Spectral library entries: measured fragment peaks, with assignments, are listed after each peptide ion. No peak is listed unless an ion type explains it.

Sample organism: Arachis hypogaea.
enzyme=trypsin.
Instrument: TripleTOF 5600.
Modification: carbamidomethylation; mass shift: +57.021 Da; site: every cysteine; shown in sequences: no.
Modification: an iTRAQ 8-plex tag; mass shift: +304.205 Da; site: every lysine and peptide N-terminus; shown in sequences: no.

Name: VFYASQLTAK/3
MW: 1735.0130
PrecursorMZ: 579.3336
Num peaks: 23
101.072 4 imm Q
136.076 54 imm Y
207.111 3 int. YA-CO
216.098 11 int. SQ
235.111 4 int. YA
305.209 19 cleaved tag
376.283 12 a1
404.279 92 b1
451.316 48 y1
522.352 60 y2
551.346 100 b2
623.403 46 y3
686.420 16 a3
714.412 4 b3
718.468 3 y4-H2O
736.486 7 y4
757.463 3 a4
785.446 5 b4
854.467 9 b5-H2O
872.489 4 b5
972.539 3 a6
982.522 8 b6-H2O
1000.552 13 b6
Certainty: secure, 99%